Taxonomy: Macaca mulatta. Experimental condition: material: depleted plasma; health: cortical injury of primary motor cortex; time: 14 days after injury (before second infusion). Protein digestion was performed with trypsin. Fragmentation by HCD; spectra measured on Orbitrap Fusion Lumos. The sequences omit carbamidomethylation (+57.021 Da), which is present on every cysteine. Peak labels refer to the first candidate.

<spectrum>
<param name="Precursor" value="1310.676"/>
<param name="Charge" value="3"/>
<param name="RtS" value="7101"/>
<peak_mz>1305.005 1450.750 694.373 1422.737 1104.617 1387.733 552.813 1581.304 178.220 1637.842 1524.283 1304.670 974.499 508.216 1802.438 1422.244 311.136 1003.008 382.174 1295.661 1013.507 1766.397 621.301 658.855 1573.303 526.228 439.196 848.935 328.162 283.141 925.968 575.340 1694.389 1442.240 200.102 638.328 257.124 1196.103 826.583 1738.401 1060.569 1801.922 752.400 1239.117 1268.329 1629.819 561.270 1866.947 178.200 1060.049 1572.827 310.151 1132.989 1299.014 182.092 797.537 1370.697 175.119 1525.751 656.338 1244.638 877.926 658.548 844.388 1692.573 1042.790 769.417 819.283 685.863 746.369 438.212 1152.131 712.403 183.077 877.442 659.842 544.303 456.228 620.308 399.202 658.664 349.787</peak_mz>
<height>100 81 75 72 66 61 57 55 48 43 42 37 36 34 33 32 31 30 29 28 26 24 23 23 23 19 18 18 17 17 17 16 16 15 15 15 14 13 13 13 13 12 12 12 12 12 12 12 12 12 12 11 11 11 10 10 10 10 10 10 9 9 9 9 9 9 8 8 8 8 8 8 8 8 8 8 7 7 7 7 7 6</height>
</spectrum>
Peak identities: y1+ +R 175.119; y4+ +PFR 575.340; y5+ +H 712.403; y9+ 1104.617; y9++ 552.813; y11++ +PD 658.855; y12+ +A 1387.733; y12++ 694.373; y15++ +PPN(+0.98) 848.935; y16++ +G 877.442; y17++ +P 925.968; y18++ +P 974.499; y19++ +G 1003.008; y24++ 1239.117; y25++ +L 1295.661; y28++ +PGV 1422.244; y29++ +G 1450.750; y30++ +F 1524.283; y31++ +N 1581.304; y32++ +L 1637.842; y33++ +L 1694.389; y35++ +GS 1766.397; y36++ +A 1801.922; b2+ +QA 200.102; b3+ +G 257.124; b4+ +A 328.162; b5+ +A 399.202; b8+ +GSL 656.338; b9+ +L 769.417; y9-NH3++ 544.303; y12-NH3+ 1370.697; y12-NH3++ 685.863; y29-NH3++ 1442.240; b2-H2O+ 182.092; b2-NH3+ 183.077; b4-H2O+ 310.151; b4-NH3+ 311.136; b5-NH3+ 382.174; b6-H2O+ 438.212; b6-NH3+ 439.196; b7-NH3+ 526.228; b8-H2O+ 638.328; b9-NH3+ 752.400; b11-NH3+ 1013.507; p-H2O+++ 1304.670; p-NH3+++ 1305.005; internal-PPGPPN(+0.98) 561.270; y28++ 13C 1422.737; y36++ 13C 1802.438
Peptide candidates: {"QAGAAGSLLNFGPGVLSSGQLGPPGPPN(+0.98)APDHAALHPFRR": "99%"}
Modifications: deamidation on N28
Elemental formula: C175H269N53O51
Theoretical neutral mass: 3929.0085 Da